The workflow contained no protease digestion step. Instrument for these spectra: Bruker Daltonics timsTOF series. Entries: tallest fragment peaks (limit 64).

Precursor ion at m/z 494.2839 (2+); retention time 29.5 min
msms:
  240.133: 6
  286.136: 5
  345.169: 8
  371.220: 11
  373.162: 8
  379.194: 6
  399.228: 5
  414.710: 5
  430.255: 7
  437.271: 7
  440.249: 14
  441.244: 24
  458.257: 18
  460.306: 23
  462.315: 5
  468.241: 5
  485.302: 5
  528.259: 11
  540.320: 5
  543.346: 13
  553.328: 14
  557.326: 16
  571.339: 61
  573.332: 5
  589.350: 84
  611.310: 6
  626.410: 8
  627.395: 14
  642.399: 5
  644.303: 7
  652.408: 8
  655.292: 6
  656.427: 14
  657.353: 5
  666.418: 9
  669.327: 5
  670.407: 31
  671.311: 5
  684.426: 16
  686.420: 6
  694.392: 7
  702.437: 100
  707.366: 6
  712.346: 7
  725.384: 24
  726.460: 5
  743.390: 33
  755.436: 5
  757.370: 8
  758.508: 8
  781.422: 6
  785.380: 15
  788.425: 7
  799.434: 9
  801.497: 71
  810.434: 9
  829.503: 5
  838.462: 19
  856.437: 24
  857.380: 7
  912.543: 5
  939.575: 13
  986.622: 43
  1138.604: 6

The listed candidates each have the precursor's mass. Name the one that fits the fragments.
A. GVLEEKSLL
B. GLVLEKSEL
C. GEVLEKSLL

Candidate C, GEVLEKSLL. Matched b and y ions by option: 5 for A, 0 for B and 8 for C.

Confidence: 99%
Fragment assignments:
b3: 286.136
int. EKS: 345.169
a4: 371.220
b4: 399.228
int. LEKS: 458.257
y4: 460.306
b5: 528.259
y5-H2O: 571.339
y5: 589.350
y6-H2O: 684.426
y6: 702.437
b7-H2O: 725.384
b7: 743.390
y7: 801.497
b8-H2O: 838.462
y8-H2O: 912.543